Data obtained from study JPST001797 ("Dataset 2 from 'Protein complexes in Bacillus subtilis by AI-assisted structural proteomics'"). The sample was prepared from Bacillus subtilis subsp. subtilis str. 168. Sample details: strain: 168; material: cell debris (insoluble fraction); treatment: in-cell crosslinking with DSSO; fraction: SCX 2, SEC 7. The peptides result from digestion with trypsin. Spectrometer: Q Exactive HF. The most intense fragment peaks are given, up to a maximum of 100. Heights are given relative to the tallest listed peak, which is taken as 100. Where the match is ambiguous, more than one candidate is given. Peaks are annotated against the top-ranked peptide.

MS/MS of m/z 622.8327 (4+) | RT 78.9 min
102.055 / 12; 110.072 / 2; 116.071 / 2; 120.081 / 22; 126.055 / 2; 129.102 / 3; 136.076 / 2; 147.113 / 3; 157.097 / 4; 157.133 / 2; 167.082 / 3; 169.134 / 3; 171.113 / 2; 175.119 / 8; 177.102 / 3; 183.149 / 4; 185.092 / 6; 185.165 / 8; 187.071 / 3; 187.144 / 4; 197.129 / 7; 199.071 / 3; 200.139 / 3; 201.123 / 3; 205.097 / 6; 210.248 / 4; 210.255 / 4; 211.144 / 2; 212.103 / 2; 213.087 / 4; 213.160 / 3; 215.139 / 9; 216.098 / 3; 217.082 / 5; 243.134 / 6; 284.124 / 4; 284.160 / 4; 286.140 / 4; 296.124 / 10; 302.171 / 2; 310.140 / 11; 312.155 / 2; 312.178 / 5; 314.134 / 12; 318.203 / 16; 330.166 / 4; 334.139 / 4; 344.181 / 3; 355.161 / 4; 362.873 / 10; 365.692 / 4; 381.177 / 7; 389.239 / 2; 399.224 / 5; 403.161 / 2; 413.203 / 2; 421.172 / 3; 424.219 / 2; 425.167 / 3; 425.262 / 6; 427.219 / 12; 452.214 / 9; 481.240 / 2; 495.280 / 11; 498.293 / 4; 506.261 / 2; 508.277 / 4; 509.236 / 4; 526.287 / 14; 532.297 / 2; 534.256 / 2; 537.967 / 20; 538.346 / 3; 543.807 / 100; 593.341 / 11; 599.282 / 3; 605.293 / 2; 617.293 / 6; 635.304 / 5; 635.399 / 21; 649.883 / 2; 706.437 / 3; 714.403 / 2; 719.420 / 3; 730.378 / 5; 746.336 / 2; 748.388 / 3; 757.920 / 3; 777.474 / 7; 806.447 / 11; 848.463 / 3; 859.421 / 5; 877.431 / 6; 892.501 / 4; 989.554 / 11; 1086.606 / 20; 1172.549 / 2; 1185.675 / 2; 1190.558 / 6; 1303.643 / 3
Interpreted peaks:
175.119,y1 +R
312.178,y2 +H
425.262,y3 +L
538.346,y4 +I
635.399,y5 +P
318.203,y5^2+
706.437,y6 +A
777.474,y7 +A
389.239,y7^2+
892.501,y8 +D
989.554,y9 +P
495.280,y9^2+
1086.606,y10 +P
543.807,y10^2+
362.873,y10^3+
1185.675,y11 +V
593.341,y11^2+
649.883,y12^2+ +I
714.403,y13^2+ +E
757.920,y14^2+ +S
806.447,y15^2+ +P
537.967,y15^3+
205.097,b2 +FG
334.139,b3 +E
421.172,b4 +S
534.256,b5 +L
635.304,b6 +T
748.388,b7 +I
877.431,b8 +E
1190.558,b11 +PSE
1303.643,b12 +I
403.161,b4-18
617.293,b6-18
730.378,b7-18
859.421,b8-18
1172.549,b11-18
177.102,a2
506.261,a5
157.097,internal-PS-28
167.082,internal-PS-18
169.134,internal-VP-28
183.149,internal-PI-28
185.092,internal-PS
185.165,internal-IV-28
187.071,internal-GE
187.144,internal-LT-28
197.129,internal-VP
199.071,internal-ES-18
201.123,internal-SL
211.144,internal-PI
213.087,internal-PD
213.160,internal-IV
215.139,internal-LT
217.082,internal-ES
243.134,internal-IE
284.124,internal-PDA
284.160,internal-SLT-18
296.124,internal-EPS-18
302.171,internal-SLT
310.140,internal-PPD
312.155,internal-ESL-18
314.134,internal-EPS
330.166,internal-ESL
344.181,internal-TIE
355.161,internal-PDAA
381.177,internal-PPDA
427.219,internal-IEPS
452.214,internal-PPDAA
526.287,internal-PSEIV
102.055,E immonium
110.072,H immonium
120.081,F immonium
Candidates, best first: {"FGESLTIEPSEIVPPDAAPILHR": 0.99}
PTMs: none | Formula: C113H178N28O35 | Calculated mass: 2487.3009 Da | Precursor mass error: +0.3 ppm | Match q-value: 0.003 | Protein: TPR repeat-containing protein YsoA (ysoA, P94569) | Residues: 220-242 | Species: Bacillus subtilis | Observed mass: 2487.302 Da